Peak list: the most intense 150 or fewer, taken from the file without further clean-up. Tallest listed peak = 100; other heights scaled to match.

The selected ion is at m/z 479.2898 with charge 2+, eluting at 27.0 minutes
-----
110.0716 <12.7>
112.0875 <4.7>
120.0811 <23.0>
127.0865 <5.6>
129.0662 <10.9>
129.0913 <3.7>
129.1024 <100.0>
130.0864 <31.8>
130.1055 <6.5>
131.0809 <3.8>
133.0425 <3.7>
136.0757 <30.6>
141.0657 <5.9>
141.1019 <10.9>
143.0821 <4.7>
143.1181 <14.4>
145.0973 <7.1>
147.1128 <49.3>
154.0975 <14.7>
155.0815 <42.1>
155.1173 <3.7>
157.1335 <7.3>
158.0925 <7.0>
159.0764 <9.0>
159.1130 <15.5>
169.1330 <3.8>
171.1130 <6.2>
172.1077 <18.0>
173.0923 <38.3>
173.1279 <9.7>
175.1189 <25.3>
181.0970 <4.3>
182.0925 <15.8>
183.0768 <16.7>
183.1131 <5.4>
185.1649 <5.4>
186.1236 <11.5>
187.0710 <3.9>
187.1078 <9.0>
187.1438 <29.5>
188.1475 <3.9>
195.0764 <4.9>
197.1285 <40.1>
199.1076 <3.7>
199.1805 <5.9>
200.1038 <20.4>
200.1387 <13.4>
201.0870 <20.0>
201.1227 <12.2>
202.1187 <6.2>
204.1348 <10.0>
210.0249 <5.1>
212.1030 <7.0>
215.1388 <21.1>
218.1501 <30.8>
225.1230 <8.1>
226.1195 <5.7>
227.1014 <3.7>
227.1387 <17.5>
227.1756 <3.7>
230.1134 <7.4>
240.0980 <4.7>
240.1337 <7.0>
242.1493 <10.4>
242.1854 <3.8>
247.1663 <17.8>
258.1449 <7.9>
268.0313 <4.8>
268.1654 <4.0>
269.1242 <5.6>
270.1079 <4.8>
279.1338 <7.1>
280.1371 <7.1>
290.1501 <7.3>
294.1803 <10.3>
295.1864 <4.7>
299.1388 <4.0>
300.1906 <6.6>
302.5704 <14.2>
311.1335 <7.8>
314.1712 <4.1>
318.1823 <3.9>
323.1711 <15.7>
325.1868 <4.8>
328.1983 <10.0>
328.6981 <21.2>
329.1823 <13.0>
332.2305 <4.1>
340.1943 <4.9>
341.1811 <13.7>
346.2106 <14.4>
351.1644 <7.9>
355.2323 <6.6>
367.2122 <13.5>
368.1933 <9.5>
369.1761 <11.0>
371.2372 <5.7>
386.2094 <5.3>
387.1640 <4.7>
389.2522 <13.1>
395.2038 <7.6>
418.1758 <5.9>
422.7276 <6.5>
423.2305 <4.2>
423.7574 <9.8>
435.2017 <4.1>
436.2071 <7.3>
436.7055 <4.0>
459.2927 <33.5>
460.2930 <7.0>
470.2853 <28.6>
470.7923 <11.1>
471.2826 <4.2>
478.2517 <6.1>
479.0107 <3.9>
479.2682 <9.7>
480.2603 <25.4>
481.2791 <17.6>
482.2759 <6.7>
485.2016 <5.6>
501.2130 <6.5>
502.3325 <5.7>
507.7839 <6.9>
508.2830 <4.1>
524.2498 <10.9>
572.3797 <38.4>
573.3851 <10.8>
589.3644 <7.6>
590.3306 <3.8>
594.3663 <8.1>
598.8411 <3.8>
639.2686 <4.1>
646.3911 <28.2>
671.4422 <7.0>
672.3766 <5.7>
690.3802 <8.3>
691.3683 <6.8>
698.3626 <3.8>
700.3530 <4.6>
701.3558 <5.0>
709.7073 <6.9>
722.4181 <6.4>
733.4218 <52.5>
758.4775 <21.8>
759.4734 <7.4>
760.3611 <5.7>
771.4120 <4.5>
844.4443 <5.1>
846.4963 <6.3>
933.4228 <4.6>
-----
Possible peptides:
1. QASVIIQAK, near certain
Molecular formula: C42H76N12O13
Calculated monoisotopic mass: 956.5655 Da
Bonds covered: 7 of 8
Residues the ladder does not order: Q1-A2
Peak annotations:
129.1024,y1-18
130.0864,y1-17
130.1055,y1-18 isotope
147.1128,y1
172.1077,a2
182.0925,b2-18
183.0768,b2-17
200.1038,b2
200.1387,y2-18
201.1227,y2-17
218.1501,y2
240.1337,int(ASV-18)
258.1449,int(ASV)
269.1242,b3-18
270.1079,b3-17
300.1906,int(SVI)
328.1983,y3-18
329.1823,y3-17
346.2106,y3
355.2323,int(IIQ)
368.1933,b4-18
369.1761,b4-17
386.2094,b4
459.2927,y4
460.2930,y4 isotope
470.2853,p-18^2+
481.2791,b5-18
572.3797,y5
573.3851,y5 isotope
594.3663,b6-18
671.4422,y6
722.4181,b7-18
758.4775,y7

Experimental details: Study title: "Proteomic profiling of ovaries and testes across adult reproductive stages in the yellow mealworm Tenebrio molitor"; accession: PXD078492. organism=Tenebrio molitor. The study profiles the proteomes of adult yellow mealworm gonads to follow reproductive ageing. Ovaries and testes were taken from one eclosion cohort at 1, 20 and 50 days after eclosion: newly emerged adults, peak oviposition and post-peak. Recorded for this sample: material: ovary; time: 1 days post-eclosion. Cleavage enzyme: trypsin. Instrument used: Q Exactive HF. Fragmentation used: HCD.